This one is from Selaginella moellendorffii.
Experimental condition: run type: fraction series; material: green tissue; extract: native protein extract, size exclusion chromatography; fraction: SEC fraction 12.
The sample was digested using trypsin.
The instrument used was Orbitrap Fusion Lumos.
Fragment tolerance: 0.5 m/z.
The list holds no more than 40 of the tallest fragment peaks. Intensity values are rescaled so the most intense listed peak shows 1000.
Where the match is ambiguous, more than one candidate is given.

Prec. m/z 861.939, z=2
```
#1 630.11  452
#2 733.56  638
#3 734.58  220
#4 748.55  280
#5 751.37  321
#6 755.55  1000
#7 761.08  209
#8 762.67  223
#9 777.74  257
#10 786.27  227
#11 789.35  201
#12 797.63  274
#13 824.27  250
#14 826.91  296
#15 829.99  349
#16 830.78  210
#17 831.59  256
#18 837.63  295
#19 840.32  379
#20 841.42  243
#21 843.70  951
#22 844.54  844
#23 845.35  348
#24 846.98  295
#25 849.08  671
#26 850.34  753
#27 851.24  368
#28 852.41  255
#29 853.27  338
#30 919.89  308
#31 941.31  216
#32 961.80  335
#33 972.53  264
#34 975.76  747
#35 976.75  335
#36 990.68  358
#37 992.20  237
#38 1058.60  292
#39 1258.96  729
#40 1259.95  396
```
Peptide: ESFTPSVIEPSFGIGR
P(correct): 90%
Mods: none | Calculated mass: 1721.8625 Da | Matched intensity: 31% | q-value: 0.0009 | Order taken from the database: S2-T4, P5-V7, I8-E9, P10-R16
Assignments: 630.11 y_12²⁺ | 733.56 y_7 | 734.58 y_7 13C | 748.55 b_7 | 797.63 y_15²⁺ | 853.27 parent-H2O²⁺ | 975.76 y_9 | 976.75 y_9 13C | 990.68 b_9 | 1258.96 y_12 | 1259.95 y_12 13C